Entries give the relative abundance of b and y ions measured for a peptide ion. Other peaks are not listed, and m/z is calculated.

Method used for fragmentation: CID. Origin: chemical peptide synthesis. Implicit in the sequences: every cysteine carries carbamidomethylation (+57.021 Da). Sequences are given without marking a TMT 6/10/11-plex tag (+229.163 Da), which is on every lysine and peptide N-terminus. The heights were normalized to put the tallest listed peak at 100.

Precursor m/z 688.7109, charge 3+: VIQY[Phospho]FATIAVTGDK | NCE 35
{329.239, 2} <b1>
{374.724, 6} <y5^2>
{376.276, 43} <y1>
{442.323, 4} <b2>
{466.784, 4} <y7^2>
{491.303, 40} <y2>
{517.308, 4} <y8^2>
{548.324, 100} <y3>
{570.381, 8} <b3>
{626.361, 11} <y10^2>
{649.372, 53} <y4>
{748.440, 19} <y5>
{811.905, 4} <y12^2>
{813.411, 4} <b4>
{819.477, 15} <y6>
{932.561, 4} <y7>
{960.479, 4} <b5>
{1031.516, 4} <b6>
{1132.564, 6} <b7>
{1245.648, 6} <b8>

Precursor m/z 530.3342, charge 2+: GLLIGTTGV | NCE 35
{175.108, 6} <y2>
{276.155, 19} <y3>
{287.192, 1} <b1>
{377.203, 5} <y4>
{400.276, 7} <b2>
{434.225, 100} <y5>
{513.360, 29} <b3>
{547.309, 16} <y6>
{626.444, 35} <b4>
{660.393, 3} <y7>
{683.465, 6} <b5>
{784.513, 40} <b6>
{885.561, 26} <b7>
{942.582, 11} <b8>

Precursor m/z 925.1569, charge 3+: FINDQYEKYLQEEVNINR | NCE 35
{289.162, 2} <y2>
{377.239, 13} <b1>
{402.246, 2} <y3>
{490.323, 9} <b2>
{516.289, 9} <y4>
{557.796, 1} <y9^2>
{604.366, 8} <b3>
{615.357, 26} <y5>
{719.393, 90} <b4>
{744.400, 22} <y6>
{748.911, 39} <b8^2>
{817.957, 26} <y11^2>
{830.443, 41} <b9^2>
{847.451, 13} <b5>
{873.442, 28} <y7>
{882.478, 14} <y12^2>
{886.985, 54} <b10^2>
{951.014, 35} <b11^2>
{964.010, 15} <y13^2>
{1001.501, 19} <y8>
{1010.514, 15} <b6>
{1015.535, 36} <b12^2>
{1028.039, 100} <y14^2>
{1080.057, 61} <b13^2>
{1085.552, 10} <y15^2>
{1114.585, 17} <y9>
{1129.591, 28} <b14^2>
{1139.557, 19} <b7>
{1142.574, 30} <y16^2>
{1186.612, 32} <b15^2>
{1199.116, 42} <y17^2>
{1243.154, 6} <b16^2>
{1277.648, 14} <y10>
{1300.176, 35} <b17^2>
{1496.815, 1} <b8>
{1634.906, 3} <y11>
{1763.949, 2} <y12>
{1901.021, 2} <b11>

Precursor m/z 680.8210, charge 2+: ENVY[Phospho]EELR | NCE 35
{288.203, 64} <y2>
{359.213, 18} <b1>
{417.246, 16} <y3>
{473.256, 12} <b2>
{546.288, 3} <y4>
{572.324, 19} <b3>
{789.318, 11} <y5>
{815.354, 15} <b4>
{888.386, 10} <y6>
{944.396, 31} <b5>
{1002.429, 24} <y7>
{1073.439, 100} <b6>
{1186.523, 30} <b7>

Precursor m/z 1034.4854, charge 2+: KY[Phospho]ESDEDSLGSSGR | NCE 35
{406.204, 2} <y4>
{463.226, 7} <y5>
{576.310, 4} <y6>
{587.428, 10} <b1>
{663.342, 100} <y7>
{703.318, 4} <b7^2>
{741.275, 2} <y13^2>
{746.834, 2} <b8^2>
{778.369, 14} <y8>
{803.376, 2} <b9^2>
{830.458, 4} <b2>
{831.887, 3} <b10^2>
{907.412, 60} <y9>
{918.919, 2} <b12^2>
{947.430, 8} <b13^2>
{959.500, 12} <b3>
{1022.439, 2} <y10>
{1046.532, 1} <b4>
{1109.471, 10} <y11>
{1161.559, 56} <b5>
{1238.513, 3} <y12>
{1290.602, 10} <b6>
{1405.629, 77} <b7>
{1481.543, 4} <y13>
{1605.745, 2} <b9>
{1662.766, 2} <b10>
{1893.852, 3} <b13>

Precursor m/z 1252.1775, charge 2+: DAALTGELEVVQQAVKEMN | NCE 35
{416.234, 10} <b2>
{487.271, 23} <b3>
{600.355, 23} <b4>
{701.403, 19} <b5>
{750.402, 15} <y4>
{758.425, 8} <b6>
{849.470, 11} <y5>
{887.467, 42} <b7>
{920.507, 13} <y6>
{1000.551, 29} <b8>
{1044.564, 3} <y17^2>
{1048.566, 10} <y7>
{1056.109, 32} <b16^2>
{1120.631, 100} <b17^2>
{1129.594, 52} <b9>
{1176.624, 24} <y8>
{1186.151, 67} <b18^2>
{1228.662, 39} <b10>
{1275.693, 20} <y9>
{1327.731, 37} <b11>
{1374.761, 17} <y10>
{1455.789, 15} <b12>
{1503.804, 13} <y11>
{1583.848, 11} <b13>
{1616.888, 11} <y12>
{1654.885, 10} <b14>
{1745.931, 2} <y13>
{1753.953, 14} <b15>
{1802.952, 11} <y14>
{1904.000, 9} <y15>

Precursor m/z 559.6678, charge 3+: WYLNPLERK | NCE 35
{188.642, 6} <y1^2>
{266.692, 32} <y2^2>
{331.213, 3} <y3^2>
{376.276, 48} <y1>
{387.755, 10} <y4^2>
{416.250, 26} <b1>
{436.282, 32} <y5^2>
{493.303, 10} <y6^2>
{532.377, 13} <y2>
{549.845, 19} <y7^2>
{579.313, 42} <b2>
{631.377, 97} <y8^2>
{651.364, 26} <b8^2>
{661.419, 26} <y3>
{692.397, 32} <b3>
{774.503, 10} <y4>
{806.440, 100} <b4>
{871.556, 13} <y5>
{985.599, 6} <y6>
{1016.577, 6} <b6>
{1145.619, 16} <b7>

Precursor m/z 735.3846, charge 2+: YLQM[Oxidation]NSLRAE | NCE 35
{345.182, 3} <y6^2>
{375.199, 6} <y3>
{393.234, 39} <b1>
{482.729, 4} <y8^2>
{488.283, 11} <y4>
{506.318, 30} <b2>
{539.271, 4} <y9^2>
{575.315, 100} <y5>
{626.339, 70} <b8^2>
{634.376, 28} <b3>
{661.858, 66} <b9^2>
{689.358, 12} <y6>
{781.412, 10} <b4>
{836.393, 8} <y7>
{895.455, 12} <b5>
{964.452, 17} <y8>
{982.487, 9} <b6>
{1077.536, 23} <y9>
{1095.571, 7} <b7>
{1251.672, 5} <b8>

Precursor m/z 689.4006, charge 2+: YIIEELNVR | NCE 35
{274.187, 3} <y2>
{315.682, 1} <y5^2>
{388.230, 3} <y3>
{393.234, 55} <b1>
{501.314, 78} <y4>
{506.318, 48} <b2>
{619.402, 37} <b3>
{630.357, 61} <y5>
{748.444, 64} <b4>
{759.400, 29} <y6>
{872.484, 65} <y7>
{877.487, 100} <b5>
{985.568, 76} <y8>
{990.571, 29} <b6>
{1104.614, 36} <b7>
{1203.682, 20} <b8>

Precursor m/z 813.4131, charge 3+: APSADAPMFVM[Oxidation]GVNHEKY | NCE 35
{301.207, 29} <b1>
{460.245, 29} <y5^2>
{538.290, 43} <y7^2>
{539.339, 57} <y2>
{611.808, 29} <y8^2>
{661.342, 14} <y9^2>
{668.382, 57} <y3>
{671.356, 86} <b5>
{734.876, 29} <y10^2>
{742.393, 100} <b6>
{805.441, 29} <y4>
{848.923, 29} <y12^2>
{884.442, 71} <y13^2>
{885.929, 57} <b15^2>
{919.484, 71} <y5>
{970.487, 57} <b8>
{1069.516, 86} <y17^2>
{1075.573, 43} <y7>
{1117.555, 29} <b9>
{1216.623, 29} <b10>
{1222.609, 29} <y8>

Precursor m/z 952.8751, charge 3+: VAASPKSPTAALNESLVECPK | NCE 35
{329.239, 17} <b1>
{376.276, 52} <y1>
{400.276, 23} <b2>
{471.313, 17} <b3>
{473.328, 100} <y2>
{487.781, 6} <y6^2>
{506.831, 4} <b6^2>
{550.347, 19} <b7^2>
{558.345, 31} <b4>
{595.818, 4} <y8^2>
{598.874, 6} <b8^2>
{649.398, 8} <b9^2>
{652.840, 2} <y9^2>
{655.398, 8} <b5>
{684.916, 33} <b10^2>
{709.382, 6} <y10^2>
{720.435, 10} <b11^2>
{744.900, 27} <y11^2>
{776.977, 54} <b12^2>
{780.419, 8} <y12^2>
{830.943, 19} <y13^2>
{833.998, 10} <b13^2>
{861.470, 83} <y5>
{879.469, 17} <y14^2>
{922.985, 31} <y15^2>
{942.036, 23} <b15^2>
{974.554, 29} <y6>
{998.578, 60} <b16^2>
{1012.656, 15} <b6>
{1048.112, 10} <b17^2>
{1061.586, 62} <y7>
{1099.688, 19} <b7>
{1101.614, 8} <y16^2>
{1150.140, 52} <y17^2>
{1190.629, 21} <y8>
{1193.656, 77} <y18^2>
{1196.740, 6} <b8>
{1229.175, 17} <y19^2>
{1241.175, 10} <b20^2>
{1264.693, 52} <y20^2>
{1297.788, 6} <b9>
{1304.672, 42} <y9>
{1368.825, 8} <b10>
{1417.756, 17} <y10>
{1439.862, 6} <b11>
{1488.793, 15} <y11>
{1552.946, 6} <b12>
{1559.830, 10} <y12>
{1660.878, 2} <y13>
{1666.989, 4} <b13>
{1757.931, 8} <y14>
{1844.963, 4} <y15>